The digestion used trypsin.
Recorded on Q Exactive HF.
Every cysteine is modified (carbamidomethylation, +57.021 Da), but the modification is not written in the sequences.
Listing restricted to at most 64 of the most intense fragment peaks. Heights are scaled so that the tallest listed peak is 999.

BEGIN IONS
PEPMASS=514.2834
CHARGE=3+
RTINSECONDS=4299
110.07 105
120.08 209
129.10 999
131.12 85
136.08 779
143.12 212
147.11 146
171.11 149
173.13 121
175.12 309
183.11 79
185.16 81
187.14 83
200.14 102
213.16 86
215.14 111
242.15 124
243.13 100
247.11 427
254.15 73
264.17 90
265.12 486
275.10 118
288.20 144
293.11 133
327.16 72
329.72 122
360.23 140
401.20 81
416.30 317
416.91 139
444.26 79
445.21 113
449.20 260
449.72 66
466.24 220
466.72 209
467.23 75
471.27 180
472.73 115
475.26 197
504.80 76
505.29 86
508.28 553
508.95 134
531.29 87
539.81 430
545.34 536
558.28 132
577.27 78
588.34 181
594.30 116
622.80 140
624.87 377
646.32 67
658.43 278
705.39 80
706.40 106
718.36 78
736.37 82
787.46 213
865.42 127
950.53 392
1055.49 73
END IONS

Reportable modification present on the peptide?
No reportable modification.

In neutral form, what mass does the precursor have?
Neutral mass: 1539.828 Da; formula: (m/z − 1.00728) × 3.

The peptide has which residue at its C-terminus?
Arginine, i.e. R.

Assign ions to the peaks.
| m/z | ion |
|---|---|
| 136.08 | imm. Y |
| 508.28 | precursor-H2O+++ |
| 545.34 | y4 |
| 265.12 | a2 |
| 539.81 | y8++ |
| 950.53 | y7 |
| 624.87 | y10++ |
| 416.30 | y3 |
| 175.12 | y1 |
| 658.43 | y5 |
| 787.46 | y6 |
| 143.12 | internal GL-CO |
| 471.27 | y11+++ |
| 171.11 | internal GL |
| 288.20 | y2 |
| 416.91 | y10+++ |
| 293.11 | b2 |
| 865.42 | b7-H2O |
| 329.72 | y5++ |
| 275.10 | b2-H2O |
| 445.21 | b4-H2O |
| 215.14 | internal EL-CO |
| 706.40 | y11++ |
| 200.14 | y3-NH3++ |
| 243.13 | internal EL |
| 264.17 | y4-H2O++ |
| 531.29 | y8-NH3++ |
| 736.37 | b6-H2O |

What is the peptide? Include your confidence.
1. EYGLKYELEKLR, confident